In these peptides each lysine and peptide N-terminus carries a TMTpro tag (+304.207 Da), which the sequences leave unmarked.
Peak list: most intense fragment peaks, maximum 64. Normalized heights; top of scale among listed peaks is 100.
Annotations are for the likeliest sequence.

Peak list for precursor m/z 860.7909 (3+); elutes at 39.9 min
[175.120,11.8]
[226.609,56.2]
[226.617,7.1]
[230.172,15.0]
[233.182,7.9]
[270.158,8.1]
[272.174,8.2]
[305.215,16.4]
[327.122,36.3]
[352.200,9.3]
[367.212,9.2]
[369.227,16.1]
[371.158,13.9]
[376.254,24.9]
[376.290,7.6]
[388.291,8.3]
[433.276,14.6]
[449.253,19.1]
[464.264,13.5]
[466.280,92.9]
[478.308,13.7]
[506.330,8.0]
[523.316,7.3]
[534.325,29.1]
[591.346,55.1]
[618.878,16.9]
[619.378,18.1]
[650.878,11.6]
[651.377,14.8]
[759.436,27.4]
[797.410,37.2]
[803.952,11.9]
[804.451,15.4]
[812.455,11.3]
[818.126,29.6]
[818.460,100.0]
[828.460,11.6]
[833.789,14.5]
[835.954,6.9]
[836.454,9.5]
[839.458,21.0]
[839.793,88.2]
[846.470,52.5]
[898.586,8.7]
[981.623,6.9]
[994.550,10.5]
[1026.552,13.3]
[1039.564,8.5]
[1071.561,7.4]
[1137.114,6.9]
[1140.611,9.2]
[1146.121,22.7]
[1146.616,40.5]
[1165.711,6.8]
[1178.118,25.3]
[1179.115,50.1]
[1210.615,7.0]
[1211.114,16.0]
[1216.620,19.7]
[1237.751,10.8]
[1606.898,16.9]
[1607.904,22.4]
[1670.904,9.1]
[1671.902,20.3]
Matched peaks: 175.120 -> y1 +R; 272.174 -> y2 +P; 369.227 -> y3 +P; 466.280 -> y4 +P; 898.586 -> y5 +K; 523.316 -> y6++ +M[Oxidation]; 376.254 -> b1 +A; 433.276 -> b2 +G; 534.325 -> b3 +T; 591.346 -> b4 +G; 759.436 -> b6 +PA; 846.470 -> b7 +S; 1216.620 -> b11; 352.200 -> y3-NH3; 449.253 -> y4-NH3; 981.623 -> y6-CH4SO; 1670.904 -> y13-CH4SO; 828.460 -> b7-H2O; 506.330 -> a3; 839.458 -> prec-CH4SO+++; 371.158 -> internal PSAD; 305.215 -> cleaved tag
Likeliest peptide: AGTGPASPSADAM[Oxidation]TM[Oxidation]KPPPR, probability 99%
Chemical formula: C97[13C]14H184N26[15N]4O35S2
Share of listed intensity explained: 36%
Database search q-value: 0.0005

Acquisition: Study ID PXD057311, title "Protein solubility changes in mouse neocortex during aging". Taxonomy: Mus musculus. Sample details: run type: fraction series; material: neocortex; fraction: basic pH fraction 64. Digestion protease: trypsin. Instrument = Orbitrap Exploris 480; fragmentation = HCD.